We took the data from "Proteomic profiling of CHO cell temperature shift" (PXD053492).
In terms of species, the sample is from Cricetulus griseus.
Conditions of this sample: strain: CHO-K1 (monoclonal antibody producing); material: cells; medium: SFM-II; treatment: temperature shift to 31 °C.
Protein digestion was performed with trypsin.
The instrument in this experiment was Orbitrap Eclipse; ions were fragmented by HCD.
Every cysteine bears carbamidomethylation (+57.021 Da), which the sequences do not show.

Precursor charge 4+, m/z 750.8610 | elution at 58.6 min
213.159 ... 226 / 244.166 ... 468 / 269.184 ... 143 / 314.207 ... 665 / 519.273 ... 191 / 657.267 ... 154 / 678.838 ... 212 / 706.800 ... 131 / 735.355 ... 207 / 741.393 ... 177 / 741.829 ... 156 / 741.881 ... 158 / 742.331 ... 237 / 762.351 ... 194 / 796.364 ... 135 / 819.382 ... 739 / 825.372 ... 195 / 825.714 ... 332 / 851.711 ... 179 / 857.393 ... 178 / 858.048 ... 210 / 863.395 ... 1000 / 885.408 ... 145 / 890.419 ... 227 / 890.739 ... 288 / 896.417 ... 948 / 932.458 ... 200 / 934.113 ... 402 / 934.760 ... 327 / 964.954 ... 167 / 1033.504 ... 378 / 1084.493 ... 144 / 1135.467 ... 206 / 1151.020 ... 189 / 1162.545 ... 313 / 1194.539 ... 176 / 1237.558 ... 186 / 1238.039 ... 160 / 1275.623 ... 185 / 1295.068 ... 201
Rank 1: SLIVNSSDQETNKDGHLETLGGADSSTPK - 90%
Chemical formula: C123H202N36O51
Explained intensity: 64%
Cleavages seen: 13 of 28
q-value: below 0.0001
Precursor neutral mass: 2999.415 Da
Fragment assignments:
213.159 ... 226 "internal IV" / 244.166 ... 468 "y2" / 269.184 ... 143 "none" / 314.207 ... 665 "b3" / 519.273 ... 191 "y5" / 657.267 ... 154 "none" / 678.838 ... 212 "none" / 706.800 ... 131 "none" / 735.355 ... 207 "y15²⁺" / 741.393 ... 177 "none" / 741.829 ... 156 "none" / 741.881 ... 158 "none" / 742.331 ... 237 "none" / 762.351 ... 194 "y8" / 796.364 ... 135 "y23³⁺" / 819.382 ... 739 "y9" / 825.372 ... 195 "y24³⁺" / 825.714 ... 332 "y24³⁺+i" / 851.711 ... 179 "none" / 857.393 ... 178 "none" / 858.048 ... 210 "none" / 863.395 ... 1000 "b16²⁺" / 885.408 ... 145 "none" / 890.419 ... 227 "none" / 890.739 ... 288 "none" / 896.417 ... 948 "y26³⁺" / 932.458 ... 200 "y10" / 934.113 ... 402 "y27³⁺" / 934.760 ... 327 "none" / 964.954 ... 167 "none" / 1033.504 ... 378 "y11" / 1084.493 ... 144 "y21-NH3²⁺" / 1135.467 ... 206 "none" / 1151.020 ... 189 "none" / 1162.545 ... 313 "y12" / 1194.539 ... 176 "none" / 1237.558 ... 186 "y24²⁺" / 1238.039 ... 160 "none" / 1275.623 ... 185 "y13" / 1295.068 ... 201 "none"